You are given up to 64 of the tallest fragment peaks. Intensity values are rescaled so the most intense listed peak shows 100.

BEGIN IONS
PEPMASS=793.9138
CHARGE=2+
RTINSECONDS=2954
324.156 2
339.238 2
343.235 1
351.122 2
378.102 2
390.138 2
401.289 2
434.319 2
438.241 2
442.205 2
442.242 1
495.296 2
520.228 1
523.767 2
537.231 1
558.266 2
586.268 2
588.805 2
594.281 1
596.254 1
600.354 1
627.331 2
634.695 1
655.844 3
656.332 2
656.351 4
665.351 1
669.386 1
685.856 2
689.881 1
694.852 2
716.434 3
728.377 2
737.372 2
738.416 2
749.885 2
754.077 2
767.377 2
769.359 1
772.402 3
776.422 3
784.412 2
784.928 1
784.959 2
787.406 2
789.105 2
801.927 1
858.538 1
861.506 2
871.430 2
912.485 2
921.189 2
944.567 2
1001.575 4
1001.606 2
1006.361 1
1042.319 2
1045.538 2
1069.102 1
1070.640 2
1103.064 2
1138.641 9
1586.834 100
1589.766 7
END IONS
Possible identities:
#1 LYGDHGLDVTDLIR (very likely)
PTMs: none
Molecular formula: C70H111N19O23
Precursor mass error: +1.9 ppm
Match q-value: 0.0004
Neutral mass: 1585.813 Da
Residues whose order the peaks leave open: G6-D8, V9-D11, L12-R14
Annotation:
p: 1586.834
y10: 1138.641
y9: 1001.575
y12++ M+1: 656.351
y12++: 655.844
y6: 716.434
y13-H2O++: 728.377
y11++: 627.331
y3: 401.289
y13++: 737.372
b5: 586.268

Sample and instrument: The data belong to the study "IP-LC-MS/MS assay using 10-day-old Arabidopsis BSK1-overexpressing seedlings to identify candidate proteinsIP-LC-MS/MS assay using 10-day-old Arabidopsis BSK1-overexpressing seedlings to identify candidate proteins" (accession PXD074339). Sample source (organism): Arabidopsis thaliana. Sample details: material: seedlings; time: 10 days; extract: anti-GFP immunoprecipitation. Enzymatic digestion was performed using trypsin. MS2 spectra: CID, acquired on timsTOF Pro.